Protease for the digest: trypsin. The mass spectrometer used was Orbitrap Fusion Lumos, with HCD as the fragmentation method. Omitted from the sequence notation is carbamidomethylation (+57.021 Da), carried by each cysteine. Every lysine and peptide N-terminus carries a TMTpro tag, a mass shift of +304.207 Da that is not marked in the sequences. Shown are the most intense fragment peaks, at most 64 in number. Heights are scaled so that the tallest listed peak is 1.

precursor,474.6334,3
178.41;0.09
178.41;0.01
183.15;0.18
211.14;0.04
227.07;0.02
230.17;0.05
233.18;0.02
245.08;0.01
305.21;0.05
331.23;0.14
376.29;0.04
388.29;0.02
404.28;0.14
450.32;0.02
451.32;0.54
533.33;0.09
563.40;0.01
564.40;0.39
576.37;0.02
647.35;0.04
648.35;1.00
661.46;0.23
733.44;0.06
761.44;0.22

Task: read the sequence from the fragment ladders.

The precursor at m/z 474.6334, charge 3+, has a neutral mass of 1420.878 Da.

y series, read from the C-terminus, starting from water plus a proton (19.018):
y1 451.32: +432.30 = K(+304.21)
y2 564.40: +113.08 = L/I
y3 661.46: +97.06 = P
From the last y ion up to MH+: 760.43 = an unassigned stretch

b ions in order from the N-terminus, measured from a proton (1.007):
b1 404.28: +403.27 = V with the terminal +304.21
b2 533.33: +129.05 = E
b3 648.35: +115.02 = D
b4 761.44: +113.09 = L/I
End of the b ladder to MH+ - H2O: 642.44 = an unassigned stretch

Result: VEDLPLK, 1420.879 Da (calculated). The mass differences alone cannot distinguish L from I.

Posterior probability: 98%
Peaks accounted for: internal LP-CO = 183.15; internal LP = 211.14; internal ED-H2O = 227.07; internal ED = 245.08; whole tag = 305.21; y3^2 = 331.23; a1 = 376.29; b1 = 404.28; y1 = 451.32; b2 = 533.33; y2 = 564.40; b3 = 648.35; y3 = 661.46; a4 = 733.44; b4 = 761.44